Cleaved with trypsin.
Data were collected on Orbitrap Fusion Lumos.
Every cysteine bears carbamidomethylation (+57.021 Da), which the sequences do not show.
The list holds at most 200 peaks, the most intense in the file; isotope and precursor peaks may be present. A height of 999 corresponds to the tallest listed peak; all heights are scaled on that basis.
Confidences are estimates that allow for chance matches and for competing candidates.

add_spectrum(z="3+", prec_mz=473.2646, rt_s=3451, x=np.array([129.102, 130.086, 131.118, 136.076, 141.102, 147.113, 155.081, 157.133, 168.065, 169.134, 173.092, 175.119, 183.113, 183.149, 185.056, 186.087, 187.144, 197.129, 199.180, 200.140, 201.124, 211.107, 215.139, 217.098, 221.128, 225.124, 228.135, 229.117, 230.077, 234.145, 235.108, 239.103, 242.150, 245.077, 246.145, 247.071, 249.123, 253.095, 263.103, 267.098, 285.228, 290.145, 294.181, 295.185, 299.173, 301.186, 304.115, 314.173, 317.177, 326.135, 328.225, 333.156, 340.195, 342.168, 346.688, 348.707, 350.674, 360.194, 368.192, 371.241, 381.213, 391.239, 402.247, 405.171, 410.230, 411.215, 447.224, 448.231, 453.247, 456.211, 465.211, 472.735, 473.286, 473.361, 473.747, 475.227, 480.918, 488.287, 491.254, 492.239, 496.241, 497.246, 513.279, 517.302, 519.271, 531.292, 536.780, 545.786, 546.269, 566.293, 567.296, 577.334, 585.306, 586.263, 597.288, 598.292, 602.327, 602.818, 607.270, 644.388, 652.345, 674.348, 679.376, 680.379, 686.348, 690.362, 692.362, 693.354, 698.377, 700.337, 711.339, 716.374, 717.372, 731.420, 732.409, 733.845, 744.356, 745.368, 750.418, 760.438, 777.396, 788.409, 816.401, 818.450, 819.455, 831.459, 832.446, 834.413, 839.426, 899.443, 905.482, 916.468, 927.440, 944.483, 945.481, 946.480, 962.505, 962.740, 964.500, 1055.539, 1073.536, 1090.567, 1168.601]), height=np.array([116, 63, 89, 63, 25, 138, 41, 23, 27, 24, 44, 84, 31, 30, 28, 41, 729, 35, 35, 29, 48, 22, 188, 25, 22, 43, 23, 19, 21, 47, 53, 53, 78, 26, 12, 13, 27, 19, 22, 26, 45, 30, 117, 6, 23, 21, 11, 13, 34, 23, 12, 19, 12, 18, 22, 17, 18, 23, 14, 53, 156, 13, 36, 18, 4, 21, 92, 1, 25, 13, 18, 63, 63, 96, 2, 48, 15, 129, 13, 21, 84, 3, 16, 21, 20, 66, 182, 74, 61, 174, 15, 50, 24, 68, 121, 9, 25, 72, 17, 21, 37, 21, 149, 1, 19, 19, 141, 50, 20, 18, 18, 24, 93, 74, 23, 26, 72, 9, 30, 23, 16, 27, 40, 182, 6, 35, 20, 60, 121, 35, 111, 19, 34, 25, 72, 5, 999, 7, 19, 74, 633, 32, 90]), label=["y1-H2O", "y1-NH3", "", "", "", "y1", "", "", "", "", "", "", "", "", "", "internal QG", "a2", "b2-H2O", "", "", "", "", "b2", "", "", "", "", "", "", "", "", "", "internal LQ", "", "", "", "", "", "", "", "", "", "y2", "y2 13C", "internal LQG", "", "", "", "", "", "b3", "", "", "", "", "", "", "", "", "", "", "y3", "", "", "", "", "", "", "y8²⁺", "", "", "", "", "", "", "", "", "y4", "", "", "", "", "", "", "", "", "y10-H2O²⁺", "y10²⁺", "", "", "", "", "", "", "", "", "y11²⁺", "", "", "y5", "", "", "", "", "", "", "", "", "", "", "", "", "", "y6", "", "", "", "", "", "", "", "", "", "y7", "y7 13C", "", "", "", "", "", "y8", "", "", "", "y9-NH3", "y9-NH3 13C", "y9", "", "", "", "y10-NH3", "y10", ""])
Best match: TLLQGSSSRPPFK (firm)
Mods: none | Calculated monoisotopic mass: 1416.7725 Da | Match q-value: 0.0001 | Protein match: phosphoglucomutase (alpha-D-glucose-1,6-bisphosphate-dependent) (g.40276, A0A1B6GLN0) | Precursor neutral mass: 1416.772 Da | Order not shown by the fragments: T1-L2